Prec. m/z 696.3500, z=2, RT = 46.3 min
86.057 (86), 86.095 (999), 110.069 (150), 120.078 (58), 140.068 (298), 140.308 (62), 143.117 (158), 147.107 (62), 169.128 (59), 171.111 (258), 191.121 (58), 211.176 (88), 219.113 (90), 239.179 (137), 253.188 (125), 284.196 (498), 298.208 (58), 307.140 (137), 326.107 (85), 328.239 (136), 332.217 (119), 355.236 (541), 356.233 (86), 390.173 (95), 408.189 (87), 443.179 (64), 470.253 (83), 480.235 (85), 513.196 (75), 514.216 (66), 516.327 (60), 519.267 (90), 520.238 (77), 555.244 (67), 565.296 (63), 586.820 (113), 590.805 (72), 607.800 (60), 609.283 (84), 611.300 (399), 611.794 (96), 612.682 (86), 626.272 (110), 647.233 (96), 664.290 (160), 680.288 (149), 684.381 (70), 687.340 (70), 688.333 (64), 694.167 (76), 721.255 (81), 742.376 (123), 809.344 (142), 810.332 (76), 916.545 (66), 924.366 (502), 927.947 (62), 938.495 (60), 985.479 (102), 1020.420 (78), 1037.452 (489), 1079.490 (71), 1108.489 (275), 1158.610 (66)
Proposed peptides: {"GILAIDESNATCGK": "99%"}
Mods: none
Precursor error: +6.6 ppm
Intensity explained: 51%
Cleavages seen: 7 of 13
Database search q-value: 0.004
Observed mass: 1390.685 Da
Stretches of unproven order: G1-I2, E7-A10, C12-K14
Annotated peaks:
imm L/I: 86.095
a2: 143.117
b2: 171.111
b3: 284.196
y3: 307.140
b4: 355.236
y4: 408.189
y12++: 611.300
precursor-H2O++: 687.340
y8: 809.344
y9: 924.366
y10-NH3: 1020.420
y10: 1037.452
y11: 1108.489

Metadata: The sample was taken from Morus alba. Experimental condition: material: suspension culture cells; extract: total protein, phenol extraction, tryptic digest. Peptides were produced with trypsin as the protease. Spectra were recorded on 6550 iFunnel Q-TOF LC/MS using CID fragmentation.